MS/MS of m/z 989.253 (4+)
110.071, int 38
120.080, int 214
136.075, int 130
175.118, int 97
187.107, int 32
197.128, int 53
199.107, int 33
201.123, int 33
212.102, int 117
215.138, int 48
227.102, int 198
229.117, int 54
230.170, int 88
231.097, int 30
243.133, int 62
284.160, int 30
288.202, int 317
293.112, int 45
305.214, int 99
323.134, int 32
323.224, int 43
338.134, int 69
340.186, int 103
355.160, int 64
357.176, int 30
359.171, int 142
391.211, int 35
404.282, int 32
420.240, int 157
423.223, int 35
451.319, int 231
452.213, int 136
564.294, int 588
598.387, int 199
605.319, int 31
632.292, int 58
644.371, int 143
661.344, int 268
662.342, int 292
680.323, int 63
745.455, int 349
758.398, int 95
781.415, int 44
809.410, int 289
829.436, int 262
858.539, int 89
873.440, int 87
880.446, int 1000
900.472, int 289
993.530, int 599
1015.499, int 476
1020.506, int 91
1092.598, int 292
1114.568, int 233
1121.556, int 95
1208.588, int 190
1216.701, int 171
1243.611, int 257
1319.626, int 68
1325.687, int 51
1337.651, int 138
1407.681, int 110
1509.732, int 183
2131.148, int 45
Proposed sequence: (tmtpro)-GSDPPAADVEIEYVTEEPEIYEPNFIFFK(tmtpro)
Certainty: fairly confident
Molecular formula: C172[13C]14H271N33[15N]4O57 | Share of listed intensity explained: 45% | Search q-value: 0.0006 | From protein: Splicing factor 3B subunit 2 (Sf3b2, Q3UJB0) | Protein positions: 342-370 | Precursor neutral mass: 3952.983 Da | Order taken from the database: G1-D3, I11-E22, P23-F25
Fragment annotation: 120.080 is imm F, 136.075 is imm Y, 305.214 is cleaved tag, 340.186 is internal PEI, 355.160 is internal PAAD, 357.176 is internal AADV, 359.171 is internal PNF, 451.319 is y1, 452.213 is internal PPAAD, 564.294 is b3, 598.387 is y2, 632.292 is internal PEIYE, 661.344 is b4, 745.455 is y3, 758.398 is b5, 829.436 is b6, 858.539 is y4, 900.472 is b7, 1015.499 is b8, 1114.568 is b9, 1216.701 is y7, 1243.611 is b10

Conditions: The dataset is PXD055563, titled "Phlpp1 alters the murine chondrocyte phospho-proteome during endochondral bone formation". The sample derives from Mus musculus. The sample: material: chondrocytes; extract: total protein (unenriched); fraction: 09. Cleaved with trypsin. The instrument was Orbitrap Fusion Lumos.